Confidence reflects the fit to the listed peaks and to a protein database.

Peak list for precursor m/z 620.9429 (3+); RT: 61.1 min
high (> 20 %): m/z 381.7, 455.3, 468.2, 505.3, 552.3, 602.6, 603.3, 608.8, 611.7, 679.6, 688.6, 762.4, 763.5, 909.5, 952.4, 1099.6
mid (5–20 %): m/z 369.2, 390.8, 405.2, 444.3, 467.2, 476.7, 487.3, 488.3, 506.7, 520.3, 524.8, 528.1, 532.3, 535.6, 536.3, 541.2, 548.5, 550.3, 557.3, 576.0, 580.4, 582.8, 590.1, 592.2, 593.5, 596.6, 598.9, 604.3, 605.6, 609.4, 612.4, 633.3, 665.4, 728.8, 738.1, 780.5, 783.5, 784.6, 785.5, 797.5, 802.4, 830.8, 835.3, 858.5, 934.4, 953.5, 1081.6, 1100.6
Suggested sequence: EQEVFM(ox)GDFPLM(ox)TER (99%)
Molecular formula: C80H121N19O28S2
Monoisotopic mass: 1859.8070 Da
Matched intensity: 51%
From protein: DNA-directed RNA polymerase subunit beta (rpoB, Q18CF1)
Residues whose order the peaks leave open: E1-Q2, G7-D8, T13-R15
Identified fragments: b3-18 (369.2) | y6^2+ (381.7) | y3 (405.2) | y7^2+ (455.3) | b8^2+ (476.7) | y9^2+ or b9-18^2+ (541.2) | b9^2+ (550.3) | y4 (552.3) | b10^2+ (598.9) | b5 (633.3) | y5 (665.4) | y11^2+ (688.6) | y12^2+ (738.1) | y6 (762.4) | y6 13C (763.5) | b6 (780.5) | y13^2+ (802.4) | y7 (909.5) | b8 (952.4) | b8 13C (953.5) | y9 (1081.6) | b9 (1099.6) | b9 13C (1100.6)

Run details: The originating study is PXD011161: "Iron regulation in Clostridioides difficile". The sample under study is from Clostridioides difficile 050-P50-2011. Recorded for this sample: material: cells (cytoplasmic proteome); genotype: wild type; treatment: high iron; dose: 15 µM iron; time: exponential growth phase; medium: Clostridium difficile minimal medium (CDMM). Proteins were subjected to digestion with trypsin. Acquisition details: instrument LTQ Orbitrap Elite, fragmentation CID. Expect fragment mass errors of up to 0.5 m/z.